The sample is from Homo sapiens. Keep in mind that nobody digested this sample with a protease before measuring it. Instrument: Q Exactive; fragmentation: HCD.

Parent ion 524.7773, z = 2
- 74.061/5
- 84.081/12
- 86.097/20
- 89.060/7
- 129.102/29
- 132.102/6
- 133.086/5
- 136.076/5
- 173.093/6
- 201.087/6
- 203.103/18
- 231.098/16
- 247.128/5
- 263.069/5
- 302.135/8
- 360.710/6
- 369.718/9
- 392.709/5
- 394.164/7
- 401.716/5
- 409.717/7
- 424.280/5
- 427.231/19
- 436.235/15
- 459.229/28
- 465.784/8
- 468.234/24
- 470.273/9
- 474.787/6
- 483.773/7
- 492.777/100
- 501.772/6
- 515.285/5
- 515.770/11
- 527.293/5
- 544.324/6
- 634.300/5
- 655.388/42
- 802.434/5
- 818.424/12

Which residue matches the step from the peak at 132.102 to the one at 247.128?
With a residue mass of 115.027, aspartate (D) matches the gap of 115.026.

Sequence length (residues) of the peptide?
9 residues long.

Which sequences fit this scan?
REIAGKM[Oxidation]DL
Estimated confidence: firm, 99%

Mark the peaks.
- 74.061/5 [?]
- 84.081/12 [Imm-K-NH3]
- 86.097/20 [Imm-L/I]
- 89.060/7 [?]
- 129.102/29 [?]
- 132.102/6 [y1]
- 133.086/5 [?]
- 136.076/5 [?]
- 173.093/6 [?]
- 201.087/6 [?]
- 203.103/18 [?]
- 231.098/16 [?]
- 247.128/5 [y2]
- 263.069/5 [?]
- 302.135/8 [?]
- 360.710/6 [?]
- 369.718/9 [?]
- 392.709/5 [b7-H2O++]
- 394.164/7 [y3]
- 401.716/5 [b7++]
- 409.717/7 [?]
- 424.280/5 [?]
- 427.231/19 [?]
- 436.235/15 [?]
- 459.229/28 [b8++]
- 465.784/8 [?]
- 468.234/24 [?]
- 470.273/9 [b4]
- 474.787/6 [?]
- 483.773/7 [?]
- 492.777/100 [p-CH4SO++]
- 501.772/6 [?]
- 515.285/5 [y5-CH4SO]
- 515.770/11 [p-H2O++]
- 527.293/5 [b5]
- 544.324/6 [?]
- 634.300/5 [?]
- 655.388/42 [b6]
- 802.434/5 [?]
- 818.424/12 [?]

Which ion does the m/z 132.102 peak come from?
m/z 132.102 represents y1, namely the last residue (L), charge 1+.

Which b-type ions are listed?
b4, b5, b6, b7 and b8.

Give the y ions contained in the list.
y1, y2 and y3.